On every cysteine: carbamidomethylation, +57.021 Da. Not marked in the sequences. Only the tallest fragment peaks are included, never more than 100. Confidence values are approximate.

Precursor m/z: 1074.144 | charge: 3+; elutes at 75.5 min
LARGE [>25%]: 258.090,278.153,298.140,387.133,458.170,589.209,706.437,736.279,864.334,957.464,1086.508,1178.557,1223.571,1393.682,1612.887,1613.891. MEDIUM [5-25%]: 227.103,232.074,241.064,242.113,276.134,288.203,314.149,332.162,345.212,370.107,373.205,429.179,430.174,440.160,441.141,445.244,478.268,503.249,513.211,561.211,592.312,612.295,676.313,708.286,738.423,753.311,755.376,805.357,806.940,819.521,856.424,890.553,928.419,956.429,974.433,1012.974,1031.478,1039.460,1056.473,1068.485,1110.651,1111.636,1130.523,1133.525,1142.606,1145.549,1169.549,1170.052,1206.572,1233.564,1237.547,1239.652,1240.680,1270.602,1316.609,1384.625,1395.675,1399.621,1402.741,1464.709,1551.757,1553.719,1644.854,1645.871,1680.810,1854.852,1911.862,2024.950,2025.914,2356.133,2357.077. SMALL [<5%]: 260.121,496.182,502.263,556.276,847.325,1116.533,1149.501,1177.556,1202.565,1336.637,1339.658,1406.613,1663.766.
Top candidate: CPEAMFQPSFLGME[+43.9898]SAGIHETTYNSIMK
Estimated confidence: 75%
Not ruled out: -
Measured neutral mass: 3219.410 Da
Peaks accounted for:
ion	m/z
internal PE	227.103
b2	258.090
internal FQ	276.134
y2	278.153
internal PEA	298.140
internal PSF-H2O	314.149
internal PSF	332.162
b3	387.133
internal PEAM	429.179
a4	430.174
b4-H2O	440.160
internal PSFL	445.244
b4	458.170
y4	478.268
internal PSFLG	502.263
a5	561.211
b5	589.209
y5	592.312
y10^2	612.295
a6	708.286
b6	736.279
y6	755.376
b7-NH3	847.325
y7	856.424
b7	864.334
y16^2	928.419
y8	957.464
y9	1086.508
y20^2	1130.523
y21-H2O^2	1170.052
y10	1223.571
y23^2	1316.609
y11	1336.637
y12	1393.682
y13	1464.709
y14	1551.757
y18	2025.914
y21	2357.077

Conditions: Sample source (organism): Dreissena polymorpha. Protein digestion was performed with trypsin. Acquisition instrument: Q Exactive HF.